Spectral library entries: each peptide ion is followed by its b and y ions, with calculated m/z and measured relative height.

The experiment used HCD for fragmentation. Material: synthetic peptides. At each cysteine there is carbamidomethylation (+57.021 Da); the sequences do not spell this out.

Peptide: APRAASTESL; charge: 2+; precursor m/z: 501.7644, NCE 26
[132.102, 0.209] = y1 / [219.134, 0.649] = y2 / [325.198, 0.015] = b3 / [328.180, 0.019] = b7 2+ / [348.177, 0.027] = y3 / [392.701, 0.117] = b8 2+ / [396.235, 0.013] = b4 / [436.217, 0.187] = b9 2+ /
[466.246, 0.011] = y9 2+ / [467.272, 0.066] = b5 / [554.305, 0.087] = b6 / [655.352, 0.194] = b7 / [784.395, 1.000] = b8 / [834.432, 0.008] = y8 / [871.427, 0.333] = b9

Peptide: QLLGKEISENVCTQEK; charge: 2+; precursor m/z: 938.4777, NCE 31
[147.113, 0.173] = y1 / [242.150, 0.452] = b2 / [276.155, 0.196] = y2 / [355.234, 0.330] = b3 / [404.214, 0.126] = y3 / [505.262, 0.365] = y4 / [665.292, 0.666] = y5 / [669.393, 0.078] = b6 /
[732.854, 0.145] = y12 2+ / [761.364, 0.231] = y13 2+ / [764.361, 0.120] = y6 / [782.477, 0.125] = b7 / [817.906, 0.195] = y14 2+ / [878.404, 0.264] = y7 / [1007.446, 0.245] = y8 / [1094.478, 1.000] = y9 /
[1207.562, 0.527] = y10 / [1336.605, 0.752] = y11 / [1464.700, 0.145] = y12 / [1521.721, 0.659] = y13 / [1634.805, 0.359] = y14

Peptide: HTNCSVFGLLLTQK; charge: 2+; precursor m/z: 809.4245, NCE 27
[147.113, 0.243] = y1 / [239.114, 0.971] = b2 / [275.171, 0.325] = y2 / [353.157, 0.072] = b3 / [376.219, 0.737] = y3 / [452.193, 0.104] = b8 2+ / [489.303, 0.397] = y4 / [508.735, 0.271] = b9 2+ /
[513.187, 0.109] = b4 / [565.277, 0.282] = b10 2+ / [600.219, 0.056] = b5 / [602.387, 0.294] = y5 / [621.819, 0.103] = b11 2+ / [672.342, 0.125] = b12 2+ / [699.288, 0.283] = b6 / [715.471, 0.071] = y6 /
[740.895, 0.077] = y13 2+ / [772.493, 0.379] = y7 / [846.356, 0.278] = b7 / [903.378, 0.231] = b8 / [919.561, 0.483] = y8 / [1016.462, 0.502] = b9 / [1018.630, 0.132] = y9 / [1105.662, 0.237] = y10 /
[1129.546, 0.733] = b10 / [1242.630, 0.514] = b11 / [1265.692, 0.225] = y11 / [1343.678, 0.252] = b12 / [1379.735, 1.000] = y12 / [1471.736, 0.113] = b13 / [1480.783, 0.604] = y13

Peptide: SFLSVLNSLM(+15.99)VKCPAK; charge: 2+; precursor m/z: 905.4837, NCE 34
[147.113, 0.622] = y1 / [235.108, 1.000] = b2 / [315.203, 0.583] = y3 / [348.192, 0.411] = b3 / [435.224, 0.228] = b4 / [475.233, 0.366] = y4 / [603.328, 0.355] = y5 / [702.397, 0.197] = y6 /
[731.891, 0.143] = y13 2+ / [849.432, 0.136] = y7 / [962.516, 0.200] = y8 / [1049.548, 0.359] = y9 / [1163.591, 0.521] = y10 / [1276.675, 0.243] = y11

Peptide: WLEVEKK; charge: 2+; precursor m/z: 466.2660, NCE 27
[147.113, 0.089] = y1 / [275.208, 0.203] = y2 / [300.171, 0.239] = b2 / [316.684, 0.005] = y5 2+ / [373.226, 0.026] = y6 2+ / [404.250, 0.068] = y3 / [429.213, 0.084] = b3 / [503.319, 0.157] = y4 /
[528.282, 0.025] = b4 / [632.361, 1.000] = y5 / [657.324, 0.031] = b5 / [745.445, 0.563] = y6

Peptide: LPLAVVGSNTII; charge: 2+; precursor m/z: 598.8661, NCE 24
[132.102, 0.194] = y1 / [211.144, 0.037] = b2 / [245.186, 0.167] = y2 / [395.265, 0.036] = b4 / [494.334, 0.193] = b5 / [593.402, 0.089] = b6 / [703.398, 0.043] = y7 / [851.499, 0.125] = b9 /
[952.546, 1.000] = b10 / [1065.630, 0.148] = b11

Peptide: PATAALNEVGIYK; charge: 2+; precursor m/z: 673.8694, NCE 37
[147.113, 0.407] = y1 / [169.097, 1.000] = b2 / [270.145, 0.520] = b3 / [310.176, 0.618] = y2 / [341.182, 0.219] = b4 / [412.219, 0.240] = b5 / [423.260, 0.089] = y3 / [480.282, 0.583] = y4 /
[525.303, 0.030] = b6 / [579.350, 0.279] = y5 / [708.393, 0.139] = y6 / [768.389, 0.083] = b8 / [822.436, 0.260] = y7 / [935.520, 0.234] = y8 / [1006.557, 0.204] = y9 / [1077.594, 0.141] = y10 /
[1178.642, 0.176] = y11 / [1249.679, 0.091] = y12

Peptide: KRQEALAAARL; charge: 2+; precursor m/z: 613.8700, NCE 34
[132.102, 0.174] = y1 / [285.203, 0.410] = b2 / [288.203, 0.087] = y2 / [359.240, 0.077] = y3 / [399.235, 0.168] = b7 2+ / [413.262, 0.119] = b3 / [430.277, 0.102] = y4 / [434.754, 0.135] = b8 2+ /
[470.272, 0.071] = b9 2+ / [501.314, 0.395] = y5 / [542.305, 1.000] = b4 / [548.323, 0.978] = b10 2+ / [549.823, 0.442] = y10 2+ / [685.436, 0.446] = y7 / [726.426, 0.195] = b6 / [797.463, 0.201] = b7 /
[814.478, 0.204] = y8 / [868.500, 0.210] = b8 / [939.537, 0.129] = b9 / [942.537, 0.626] = y9

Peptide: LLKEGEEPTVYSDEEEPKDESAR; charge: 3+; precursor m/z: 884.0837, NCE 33
[175.119, 0.164] = y1 / [227.175, 0.080] = b2 / [333.188, 0.181] = y3 / [401.706, 0.306] = y7 2+ / [462.231, 0.425] = y4 / [484.313, 0.198] = b4 / [530.749, 0.036] = y9 2+ / [577.258, 0.290] = y5 /
[595.270, 0.123] = y10 2+ / [670.377, 0.029] = b6 / [696.300, 0.129] = y12 2+ / [705.353, 0.130] = y6 / [777.831, 0.195] = y13 2+ / [799.420, 0.111] = b7 / [802.405, 1.000] = y7 / [827.366, 0.135] = y14 2+ /
[926.416, 0.387] = y16 2+ / [931.448, 0.236] = y8 / [973.449, 0.038] = b17 2+ / [997.520, 0.042] = b9 / [1060.491, 0.273] = y9 / [1083.969, 0.041] = y19 2+ / [1096.589, 0.040] = b10 / [1148.490, 0.079] = y20 2+ /
[1189.533, 0.263] = y10 / [1212.538, 0.077] = y21 2+ / [1304.560, 0.194] = y11 / [1391.592, 0.441] = y12 / [1554.655, 0.421] = y13 / [1653.724, 0.039] = y14 / [1851.824, 0.029] = y16

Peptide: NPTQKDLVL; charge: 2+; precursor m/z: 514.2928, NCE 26
[132.102, 0.759] = y1 / [212.103, 0.265] = b2 / [231.170, 0.353] = y2 / [313.151, 0.062] = b3 / [342.669, 0.043] = b6 2+ / [344.254, 0.009] = y3 / [399.211, 0.341] = b7 2+ / [408.745, 0.061] = y7 2+ /
[441.209, 0.077] = b4 / [448.745, 0.416] = b8 2+ / [457.271, 0.714] = y8 2+ / [569.304, 0.051] = b5 / [587.376, 0.124] = y5 / [684.331, 0.165] = b6 / [715.435, 0.181] = y6 / [797.415, 1.000] = b7 /
[816.483, 0.229] = y7 / [896.484, 0.500] = b8 / [913.535, 0.028] = y8

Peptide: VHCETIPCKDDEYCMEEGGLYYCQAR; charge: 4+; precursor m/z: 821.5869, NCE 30
[175.119, 0.096] = y1 / [237.135, 0.180] = b2 / [246.156, 0.065] = y2 / [267.626, 0.019] = y4 2+ / [314.131, 0.006] = b5 2+ / [349.158, 0.076] = y5 2+ / [370.673, 0.010] = b6 2+ / [374.215, 0.118] = y3 /
[397.165, 0.068] = b3 / [430.690, 0.131] = y6 2+ / [487.232, 0.022] = y7 2+ / [526.208, 0.063] = b4 / [534.245, 0.519] = y4 / [544.253, 0.007] = y9 2+ / [627.255, 0.212] = b5 / [678.290, 0.025] = b11 2+ /
[697.309, 0.965] = y5 / [740.340, 0.672] = b6 / [742.811, 0.091] = b12 2+ / [824.343, 0.095] = b13 2+ / [837.392, 0.008] = b7 / [860.372, 1.000] = y6 / [904.358, 0.137] = b14 2+ / [969.878, 0.074] = b15 2+ /
[973.456, 0.134] = y7 / [997.423, 0.036] = b8 / [1030.477, 0.158] = y8 / [1034.399, 0.096] = b16 2+ / [1087.499, 0.347] = y9 / [1098.921, 0.022] = b17 2+ / [1127.431, 0.023] = b18 2+ / [1155.942, 0.137] = b19 2+ /
[1212.484, 0.025] = b20 2+ / [1216.542, 0.145] = y10 / [1240.545, 0.008] = b10 / [1345.584, 0.042] = y11